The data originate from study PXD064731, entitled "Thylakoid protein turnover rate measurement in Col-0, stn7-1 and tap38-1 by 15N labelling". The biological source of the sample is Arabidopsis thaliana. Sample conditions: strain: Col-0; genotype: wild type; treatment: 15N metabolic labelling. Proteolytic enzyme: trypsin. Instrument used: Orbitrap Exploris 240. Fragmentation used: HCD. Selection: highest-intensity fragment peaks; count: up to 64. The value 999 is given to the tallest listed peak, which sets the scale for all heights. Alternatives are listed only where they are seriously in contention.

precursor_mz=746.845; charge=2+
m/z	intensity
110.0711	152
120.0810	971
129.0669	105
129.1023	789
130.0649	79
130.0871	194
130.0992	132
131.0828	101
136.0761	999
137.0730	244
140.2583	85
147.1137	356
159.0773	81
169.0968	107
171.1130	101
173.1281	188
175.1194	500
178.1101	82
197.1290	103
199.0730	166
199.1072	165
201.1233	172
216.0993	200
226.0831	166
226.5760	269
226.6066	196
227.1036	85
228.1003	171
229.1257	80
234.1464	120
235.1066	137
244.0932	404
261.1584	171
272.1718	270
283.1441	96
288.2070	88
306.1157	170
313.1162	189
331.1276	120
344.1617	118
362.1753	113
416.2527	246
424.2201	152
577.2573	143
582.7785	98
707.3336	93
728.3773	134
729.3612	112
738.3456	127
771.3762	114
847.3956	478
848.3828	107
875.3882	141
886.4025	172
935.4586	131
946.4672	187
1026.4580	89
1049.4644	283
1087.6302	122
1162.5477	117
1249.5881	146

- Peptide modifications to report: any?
  Modified: yes (carbamidomethylation on C7).

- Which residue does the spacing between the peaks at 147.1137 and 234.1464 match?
  A gap of 87.0327 fits serine (S), residue mass 87.0320.

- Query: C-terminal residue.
  K, that is, lysine.

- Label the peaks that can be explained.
  129.1023 is y1-18, 130.0871 is y1-17, 136.0761 is immonium Y, 147.1137 is y1, 216.0993 is a2, 226.0831 is b2-18, 234.1464 is y2, 244.0932 is b2, 313.1162 is b3-18, 331.1276 is b3, 771.3762 is y6, 886.4025 is y7, 1049.4644 is y8, 1162.5477 is y9, 1249.5881 is y10

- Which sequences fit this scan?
  NESLYDC[+57.0215]YTLSK
Est. probability: 90%

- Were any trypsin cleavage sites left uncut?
  There are none.

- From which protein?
  Uncharacterized protein At2g44760 (O80515), residues 184 to 195 (other genes whose proteins hold it: 5).

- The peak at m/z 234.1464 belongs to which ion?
  The m/z 234.1464 peak is y2, meaning the last 2 residues (SK), charge 1+.

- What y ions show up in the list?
  y1, y2, y6, y7, y8, y9 and y10.